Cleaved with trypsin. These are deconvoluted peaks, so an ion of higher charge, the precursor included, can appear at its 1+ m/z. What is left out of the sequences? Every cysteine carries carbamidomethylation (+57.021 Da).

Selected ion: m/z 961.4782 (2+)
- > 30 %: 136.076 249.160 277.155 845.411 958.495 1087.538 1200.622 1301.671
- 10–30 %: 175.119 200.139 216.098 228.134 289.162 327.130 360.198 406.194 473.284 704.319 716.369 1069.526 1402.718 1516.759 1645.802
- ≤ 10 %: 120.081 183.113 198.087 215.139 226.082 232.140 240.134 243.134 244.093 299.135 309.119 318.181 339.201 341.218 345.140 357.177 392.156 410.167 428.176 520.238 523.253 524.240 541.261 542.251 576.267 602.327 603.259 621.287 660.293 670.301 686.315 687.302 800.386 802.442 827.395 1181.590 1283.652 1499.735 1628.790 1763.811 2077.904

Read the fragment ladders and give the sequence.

A neutral mass of 1920.942 Da follows from the precursor at m/z 961.4782 with charge 2+.

y series, read from the C-terminus, beginning at water plus a proton (19.018):
y1 175.119: +156.101 = R
y2 232.140: +57.021 = G
y3 289.162: +57.022 = G
y4 360.198: +71.036 = A
y5 473.284: +113.086 = L/I
y6 602.327: +129.043 = E
y7 716.369: +114.042 = N
y8 845.411: +129.042 = E
y9 958.495: +113.084 = L/I
y10 1087.538: +129.043 = E
y11 1200.622: +113.084 = L/I
y12 1301.671: +101.049 = T
y13 1402.718: +101.047 = T
y14 1516.759: +114.041 = N
y15 1645.802: +129.043 = E
Final y -> MH+: 276.15 = possibly L/I + Y

Reading from the N-terminal end, the b series starts at a proton (1.007):
b2 277.155: +276.148 = possibly L/I + Y
b3 406.194: +129.039 = E
b4 520.238: +114.044 = N
b5 621.287: +101.049 = T

From these steps alone: [276.148 Da]ENTTLELENELAGGR. I and L are not distinguished.

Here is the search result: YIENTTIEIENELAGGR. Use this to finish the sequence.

The gap of 276.148 is YI, calculated 276.147.
Whole peptide: calculated 1920.943 Da, measured 1920.942.

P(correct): 0.99
Peak assignments: 136.076 is imm. Y, 175.119 is y1, 198.087 is int NT-H2O, 215.139 is int TI, 216.098 is int NT, 226.082 is int EN-H2O, 232.140 is y2, 243.134 is int IE, 244.093 is int EN, 249.160 is a2, 277.155 is b2, 289.162 is y3, 327.130 is int ENT-H2O, 345.140 is int ENT, 357.177 is int IEN, 360.198 is y4, 406.194 is b3, 473.284 is y5, 520.238 is b4, 602.327 is y6, 621.287 is b5, 704.319 is b6-H2O, 716.369 is y7, 827.395 is y8-H2O, 845.411 is y8, 958.495 is y9, 1069.526 is y10-H2O, 1087.538 is y10, 1200.622 is y11, 1283.652 is y12-H2O, 1301.671 is y12, 1402.718 is y13, 1499.735 is y14-NH3, 1516.759 is y14, 1628.790 is y15-NH3, 1645.802 is y15